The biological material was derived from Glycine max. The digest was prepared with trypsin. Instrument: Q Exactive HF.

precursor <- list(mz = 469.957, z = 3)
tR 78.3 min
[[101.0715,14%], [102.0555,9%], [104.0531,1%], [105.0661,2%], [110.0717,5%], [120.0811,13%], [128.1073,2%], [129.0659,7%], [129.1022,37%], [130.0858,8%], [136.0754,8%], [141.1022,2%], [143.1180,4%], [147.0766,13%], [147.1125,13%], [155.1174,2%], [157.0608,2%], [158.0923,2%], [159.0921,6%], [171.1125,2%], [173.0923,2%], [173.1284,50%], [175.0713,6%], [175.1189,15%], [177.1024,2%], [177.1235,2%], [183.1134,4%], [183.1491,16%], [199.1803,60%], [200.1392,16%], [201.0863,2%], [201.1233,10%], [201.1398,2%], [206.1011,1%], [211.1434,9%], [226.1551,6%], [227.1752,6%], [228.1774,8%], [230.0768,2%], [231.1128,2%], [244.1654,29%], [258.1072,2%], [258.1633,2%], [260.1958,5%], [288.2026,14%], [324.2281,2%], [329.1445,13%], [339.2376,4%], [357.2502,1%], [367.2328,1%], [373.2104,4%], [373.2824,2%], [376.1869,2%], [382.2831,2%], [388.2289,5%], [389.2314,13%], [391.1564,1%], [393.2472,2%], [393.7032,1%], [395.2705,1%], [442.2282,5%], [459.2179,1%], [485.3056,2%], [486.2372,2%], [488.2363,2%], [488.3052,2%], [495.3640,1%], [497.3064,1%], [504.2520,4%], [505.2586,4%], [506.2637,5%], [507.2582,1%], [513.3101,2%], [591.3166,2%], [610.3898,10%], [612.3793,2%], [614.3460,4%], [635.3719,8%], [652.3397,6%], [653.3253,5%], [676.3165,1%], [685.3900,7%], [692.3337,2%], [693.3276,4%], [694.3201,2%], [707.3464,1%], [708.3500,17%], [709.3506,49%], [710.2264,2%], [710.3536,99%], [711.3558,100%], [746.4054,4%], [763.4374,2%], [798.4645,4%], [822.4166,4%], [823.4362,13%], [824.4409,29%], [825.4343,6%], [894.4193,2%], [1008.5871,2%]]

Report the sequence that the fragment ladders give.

Converting the precursor at m/z 469.957 (3+) to neutral mass gives 1406.849 Da.

The y ladder begins at 19.018 (water plus a proton) and is read from the C-terminus:
y1 147.1125: +128.0947 = K
y2 244.1654: +97.0529 = P
y3 357.2502: +113.0848 = L/I
y4 485.3056: +128.0554 = Q
y5 614.3460: +129.0404 = E
y6 685.3900: +71.0440 = A
y7 798.4645: +113.0745 = L/I
Last y ion to whole peptide (MH+): 609.39 = a stretch of undetermined residues

Beginning at a proton (1.007), read the b ions from the N-terminus:
b2 201.1233: +200.1160 = a gap that may be L/I + S, or T + V (this step gives no order)
b? 497.3064: +296.1831 = a stretch of undetermined residues
b? 610.3898: +113.0834 = L/I

Together the steps give [gap 200.1160][gap 296.1831]LLAEQLPK, with each open stretch written as its mass. L stands for leucine or isoleucine, which have the same mass.

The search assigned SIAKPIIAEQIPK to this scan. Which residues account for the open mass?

The gap of 200.1160 is SI, calculated 200.116.
The gap of 296.1831 is AKP, calculated 296.185.
Whole peptide: calculated 1406.850 Da, measured 1406.849.

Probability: 99%
Ion assignments:
147.1125	y1
244.1654	y2
357.2502	y3
485.3056	y4
614.3460	y5
685.3900	y6
798.4645	y7
201.1233	b2
497.3064	b5
610.3898	b6
129.1022	y1-H2O
130.0858	y1-NH3
226.1551	y2-H2O
339.2376	y3-H2O
183.1134	b2-H2O
173.1284	a2
101.0715	Q immonium
102.0555	E immonium